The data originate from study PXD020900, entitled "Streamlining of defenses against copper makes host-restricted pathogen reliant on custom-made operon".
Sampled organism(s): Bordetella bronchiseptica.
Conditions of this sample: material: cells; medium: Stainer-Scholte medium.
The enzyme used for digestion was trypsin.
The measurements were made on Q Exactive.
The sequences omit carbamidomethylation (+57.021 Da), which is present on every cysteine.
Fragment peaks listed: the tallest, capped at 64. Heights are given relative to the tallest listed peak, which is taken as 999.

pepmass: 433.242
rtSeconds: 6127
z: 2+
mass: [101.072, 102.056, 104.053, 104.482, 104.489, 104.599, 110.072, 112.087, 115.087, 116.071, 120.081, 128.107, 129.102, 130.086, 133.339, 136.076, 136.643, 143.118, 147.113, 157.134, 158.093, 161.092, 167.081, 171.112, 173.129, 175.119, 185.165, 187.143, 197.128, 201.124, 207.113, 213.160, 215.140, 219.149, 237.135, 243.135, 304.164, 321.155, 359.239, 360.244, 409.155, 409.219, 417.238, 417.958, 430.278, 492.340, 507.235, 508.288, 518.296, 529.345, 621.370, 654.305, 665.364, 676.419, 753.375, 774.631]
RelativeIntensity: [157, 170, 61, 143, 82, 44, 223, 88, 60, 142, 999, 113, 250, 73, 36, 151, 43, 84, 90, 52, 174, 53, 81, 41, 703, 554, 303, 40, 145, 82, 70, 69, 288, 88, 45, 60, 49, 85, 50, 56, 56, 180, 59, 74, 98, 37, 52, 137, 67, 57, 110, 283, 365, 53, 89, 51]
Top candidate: TVFTLER (99%)
Molecular formula: C39H64N10O12; Calculated mass: 864.4705 Da; Cleavages seen: 4 of 6; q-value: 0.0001; From protein: Transcriptional regulator, IclR family, C-terminal domain protein (L490_2523, A0ABR4RDP2); Protein's organism: Bordetella bronchiseptica; Precursor neutral mass: 864.469 Da
Peaks accounted for:
ion	m/z
y1 +R	175.12
y2 +E	304.16
y4 +TL	518.30
y5 +F	665.36
b2 +TV	201.12
y1-NH3	158.09
a2	173.13
immonium E	102.06
immonium R-NH3	112.09
immonium F	120.08